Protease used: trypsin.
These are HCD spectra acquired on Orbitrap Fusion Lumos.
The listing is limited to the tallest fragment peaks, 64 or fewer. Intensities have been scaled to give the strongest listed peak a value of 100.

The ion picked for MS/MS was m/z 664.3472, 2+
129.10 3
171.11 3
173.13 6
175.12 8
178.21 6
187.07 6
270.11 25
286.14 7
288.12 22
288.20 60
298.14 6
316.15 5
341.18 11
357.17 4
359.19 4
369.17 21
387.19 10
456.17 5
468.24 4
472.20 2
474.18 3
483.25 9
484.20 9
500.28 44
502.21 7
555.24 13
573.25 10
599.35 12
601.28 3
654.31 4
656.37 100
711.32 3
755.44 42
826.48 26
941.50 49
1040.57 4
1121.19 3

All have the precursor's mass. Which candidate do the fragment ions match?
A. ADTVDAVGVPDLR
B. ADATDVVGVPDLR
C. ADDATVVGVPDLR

Candidate A. The counts of b and y ions that match are 14 for A, 9 for B and 9 for C.

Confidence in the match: 99%
Explained peaks:
| m/z | ion |
|---|---|
| 175.12 | y1 |
| 288.20 | y2 |
| 500.28 | y4 |
| 599.35 | y5 |
| 656.37 | y6 |
| 755.44 | y7 |
| 826.48 | y8 |
| 941.50 | y9 |
| 1040.57 | y10 |
| 187.07 | b2 |
| 288.12 | b3 |
| 387.19 | b4 |
| 502.21 | b5 |
| 573.25 | b6 |
| 483.25 | y4-NH3 |
| 270.11 | b3-H2O |
| 369.17 | b4-H2O |
| 484.20 | b5-H2O |
| 555.24 | b6-H2O |
| 654.31 | b7-H2O |
| 711.32 | b8-H2O |
| 359.19 | a4 |
| 171.11 | AV internal |
| 286.14 | VDA internal |
| 298.14 | DTV-H2O internal |
| 316.15 | DTV internal |